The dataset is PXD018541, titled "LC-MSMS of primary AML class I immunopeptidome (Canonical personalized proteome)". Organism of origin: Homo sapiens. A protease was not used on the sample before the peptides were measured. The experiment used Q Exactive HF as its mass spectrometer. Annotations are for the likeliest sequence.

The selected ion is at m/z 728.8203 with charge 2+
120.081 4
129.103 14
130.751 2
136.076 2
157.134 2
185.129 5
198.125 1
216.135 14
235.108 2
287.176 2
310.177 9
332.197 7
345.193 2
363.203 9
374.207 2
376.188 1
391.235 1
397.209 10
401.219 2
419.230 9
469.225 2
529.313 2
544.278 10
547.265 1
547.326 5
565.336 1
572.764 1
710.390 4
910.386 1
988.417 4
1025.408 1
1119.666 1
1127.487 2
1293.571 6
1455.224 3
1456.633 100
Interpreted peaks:
469.225,y3
910.386,y6
1025.408,y7
547.265,b4
988.417,b7
572.764,b8(2+)
1127.487,b8-NH3
1456.633,p
120.081,F immonium
136.076,Y immonium
Proposed peptides:
- FQRDYYDRMY 0.90
Monoisotopic mass: 1455.6241 Da
Error: +1.3 ppm
Explained intensity: 48%
Cleavages seen: 4 of 9
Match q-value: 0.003
Taxon: Homo sapiens
Neutral mass: 1455.626 Da
Residues the ladder does not order: F1-R3, Y5-D7, M9-Y10